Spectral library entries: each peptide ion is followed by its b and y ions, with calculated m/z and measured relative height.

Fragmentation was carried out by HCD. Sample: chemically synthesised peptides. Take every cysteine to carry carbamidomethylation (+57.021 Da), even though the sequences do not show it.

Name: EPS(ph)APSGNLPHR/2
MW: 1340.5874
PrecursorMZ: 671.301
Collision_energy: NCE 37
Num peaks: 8
175.1190 36 y1
227.1026 7 b2
312.1779 9 y2
409.2306 100 y3
522.3147 17 y4
636.3576 8 y5
693.3791 26 y6
877.4639 10 y8

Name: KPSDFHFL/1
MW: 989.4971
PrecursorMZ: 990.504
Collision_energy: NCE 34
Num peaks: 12
226.1550 16 b2
279.1703 10 y2
313.1870 4 b3
416.2292 70 y3
428.2140 28 b4
563.2977 24 y4
575.2824 41 b5
678.3246 14 y5
712.3413 100 b6
765.3566 13 y6
859.4097 59 b7
862.4094 46 y7

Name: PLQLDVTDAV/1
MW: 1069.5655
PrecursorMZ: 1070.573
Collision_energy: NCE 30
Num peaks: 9
211.1441 18 b2
339.2027 100 b3
452.2867 28 b4
504.2664 5 y5
567.3137 89 b5
666.3821 20 b6
767.4298 5 b7
882.4567 17 b8
953.4938 8 b9

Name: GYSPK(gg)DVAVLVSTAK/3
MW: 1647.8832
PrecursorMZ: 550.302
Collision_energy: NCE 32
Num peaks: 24
147.1128 13 y1
218.1499 12 y2
221.0921 34 b2
308.1241 15 b3
309.6947 5 y6^2+
319.1976 15 y3
359.2289 2 y7^2+
406.2296 56 y4
466.7272 2 b8^2+
505.2980 87 y5
618.3821 100 y6
622.8641 4 y11^2+
647.3148 2 b5
671.3904 55 y12^2+
714.9065 20 y13^2+
717.4505 56 y7
762.3417 9 b6
788.4876 35 y8
861.4101 13 b7
887.5560 5 y9
932.4472 31 b8
1002.5830 11 y10
1031.5156 14 b9
1244.7208 2 y11

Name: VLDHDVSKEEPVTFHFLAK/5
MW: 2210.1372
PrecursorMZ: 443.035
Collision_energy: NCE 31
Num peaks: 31
147.1128 90 y1
213.1598 17 b2
218.1499 86 y2
233.1264 7 b4^2+
308.1843 52 y5^2+
331.2340 42 y3
353.8710 26 y9^3+
381.7185 24 y6^2+
478.3024 87 y4
481.7766 14 y8^2+
511.6084 7 y13^3+
512.2589 5 b9^2+
530.3029 96 y9^2+
544.6312 4 y14^3+
576.7802 11 b10^2+
580.2725 48 b5
582.9736 7 y15^3+
615.3613 77 y5
625.3066 13 b11^2+
628.6599 18 y16^3+
667.0022 10 y17^3+
679.3409 10 b6
723.3930 7 y12^2+
762.4297 49 y6
766.3730 6 b7
766.9090 8 y13^2+
816.4432 6 y14^2+
863.4774 100 y7
873.9567 5 y15^2+
962.5458 23 y8
1059.5986 28 y9